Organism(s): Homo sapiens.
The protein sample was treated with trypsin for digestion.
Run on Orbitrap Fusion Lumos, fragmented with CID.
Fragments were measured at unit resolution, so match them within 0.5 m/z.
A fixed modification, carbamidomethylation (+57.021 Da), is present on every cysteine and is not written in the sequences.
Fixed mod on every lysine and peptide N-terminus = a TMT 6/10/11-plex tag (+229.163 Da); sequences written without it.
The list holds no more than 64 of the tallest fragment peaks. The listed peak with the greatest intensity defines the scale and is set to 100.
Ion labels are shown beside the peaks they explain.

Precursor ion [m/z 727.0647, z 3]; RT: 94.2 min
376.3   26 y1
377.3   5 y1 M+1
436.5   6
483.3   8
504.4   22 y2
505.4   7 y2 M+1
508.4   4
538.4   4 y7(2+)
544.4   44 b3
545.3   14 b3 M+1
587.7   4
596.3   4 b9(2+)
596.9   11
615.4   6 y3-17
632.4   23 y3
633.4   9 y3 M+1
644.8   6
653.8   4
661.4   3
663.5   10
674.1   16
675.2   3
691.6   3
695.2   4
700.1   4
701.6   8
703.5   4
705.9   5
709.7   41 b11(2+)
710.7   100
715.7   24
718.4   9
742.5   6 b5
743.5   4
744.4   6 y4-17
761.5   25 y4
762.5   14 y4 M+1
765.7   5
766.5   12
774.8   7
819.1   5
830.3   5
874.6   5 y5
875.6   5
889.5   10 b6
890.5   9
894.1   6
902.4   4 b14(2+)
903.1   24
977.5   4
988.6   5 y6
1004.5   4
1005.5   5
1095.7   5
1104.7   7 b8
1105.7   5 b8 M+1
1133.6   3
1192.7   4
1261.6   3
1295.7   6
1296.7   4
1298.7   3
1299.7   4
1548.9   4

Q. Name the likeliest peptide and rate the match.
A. TNVPTFSQSNLEQQK
ID confidence: confident
Runners-up: none close

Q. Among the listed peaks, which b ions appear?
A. b3, b5, b6, b8, b9, b11 and b14.